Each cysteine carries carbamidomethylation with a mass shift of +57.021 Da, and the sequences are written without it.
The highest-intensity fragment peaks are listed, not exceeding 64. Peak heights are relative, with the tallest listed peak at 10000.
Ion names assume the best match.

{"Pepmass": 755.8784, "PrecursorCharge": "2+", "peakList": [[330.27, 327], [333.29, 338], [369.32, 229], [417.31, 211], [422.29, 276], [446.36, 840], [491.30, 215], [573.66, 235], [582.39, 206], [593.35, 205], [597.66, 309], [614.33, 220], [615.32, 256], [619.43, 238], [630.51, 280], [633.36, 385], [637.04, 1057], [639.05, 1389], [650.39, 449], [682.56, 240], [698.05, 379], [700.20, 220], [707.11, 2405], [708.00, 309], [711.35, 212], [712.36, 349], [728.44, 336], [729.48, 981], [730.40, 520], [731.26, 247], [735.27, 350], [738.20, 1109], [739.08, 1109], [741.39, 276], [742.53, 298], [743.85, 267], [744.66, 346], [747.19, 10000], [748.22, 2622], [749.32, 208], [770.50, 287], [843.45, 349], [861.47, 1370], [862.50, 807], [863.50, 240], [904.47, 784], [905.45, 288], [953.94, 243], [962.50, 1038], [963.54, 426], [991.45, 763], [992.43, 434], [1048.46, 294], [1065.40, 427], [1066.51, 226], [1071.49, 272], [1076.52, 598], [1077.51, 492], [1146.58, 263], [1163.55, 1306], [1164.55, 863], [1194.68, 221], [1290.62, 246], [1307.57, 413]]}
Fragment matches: {"333.29": "y3", "446.36": "y4", "593.35": "y5", "962.50": "y9", "1076.52": "y10", "1163.55": "y11", "639.05": "y12^2+", "1065.40": "b10", "1307.57": "b12", "729.48": "y7-H2O", "1146.58": "y11-NH3", "330.27": "b3-H2O", "417.31": "b4-H2O", "1048.46": "b10-NH3", "1290.62": "b12-NH3", "861.47": "y8 or b8", "963.54": "y9 13C", "1066.51": "b10 13C", "1077.51": "y10 13C", "1164.55": "y11 13C"}
Best hit: FSISNTNPGFLEGK
Certainty: near certain, 99%
Mods: none
Share of listed intensity explained: 28%
Cleavages seen: 8 of 13
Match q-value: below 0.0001
Protein's organism: Magallana gigas
Measured neutral mass: 1509.742 Da
Residues whose order the peaks leave open: F1-S2, T6-G9, G13-K14

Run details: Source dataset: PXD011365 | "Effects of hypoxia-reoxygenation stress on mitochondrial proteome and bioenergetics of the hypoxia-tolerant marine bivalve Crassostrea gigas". Sample species: Magallana gigas. Sample conditions: material: gill mitochondria; extract: phosphoprotein-enriched mitochondrial proteins. The digest was prepared with trypsin. Expect fragment mass errors of up to 0.5 m/z.